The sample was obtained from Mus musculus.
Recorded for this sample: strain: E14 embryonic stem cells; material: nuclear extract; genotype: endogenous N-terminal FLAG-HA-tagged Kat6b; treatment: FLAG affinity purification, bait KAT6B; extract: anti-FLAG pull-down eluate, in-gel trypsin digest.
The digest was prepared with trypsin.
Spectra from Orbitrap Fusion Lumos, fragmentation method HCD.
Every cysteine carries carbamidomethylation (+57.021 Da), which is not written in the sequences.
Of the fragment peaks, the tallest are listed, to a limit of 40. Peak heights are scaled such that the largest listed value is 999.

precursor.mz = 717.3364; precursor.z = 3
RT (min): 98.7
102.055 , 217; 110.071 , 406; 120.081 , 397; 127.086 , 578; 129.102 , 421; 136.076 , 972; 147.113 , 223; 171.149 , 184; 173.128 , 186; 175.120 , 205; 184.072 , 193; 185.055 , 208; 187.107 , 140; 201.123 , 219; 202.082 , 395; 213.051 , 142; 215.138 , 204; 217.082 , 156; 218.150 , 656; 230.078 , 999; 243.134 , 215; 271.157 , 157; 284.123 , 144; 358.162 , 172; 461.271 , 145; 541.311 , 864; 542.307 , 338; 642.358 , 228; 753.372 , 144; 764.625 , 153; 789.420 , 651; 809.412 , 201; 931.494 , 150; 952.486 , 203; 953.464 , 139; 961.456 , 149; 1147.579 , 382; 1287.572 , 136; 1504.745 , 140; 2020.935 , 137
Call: NDSSELEDLSELEDLKDAK
Assignment confidence: 90%
Matched intensity: 37%
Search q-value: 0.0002
Source protein: SWI/SNF-related matrix-associated actin-dependent regulator of chromatin subfamily A containing DEAD/H box 1 (Smarcad1, Q04692)
Protein positions: 142-160
Protein's organism: Mus musculus
Neutral mass: 2148.987 Da
Peak assignments:
230.078,b2
218.150,y2
129.102,y1-H2O
202.082,a2
1147.579,y10
147.113,y1
201.123,y2-NH3
102.055,imm. E
809.412,y14++
358.162,LED internal
931.494,y8
461.271,y4
213.051,b2-NH3
1504.745,y13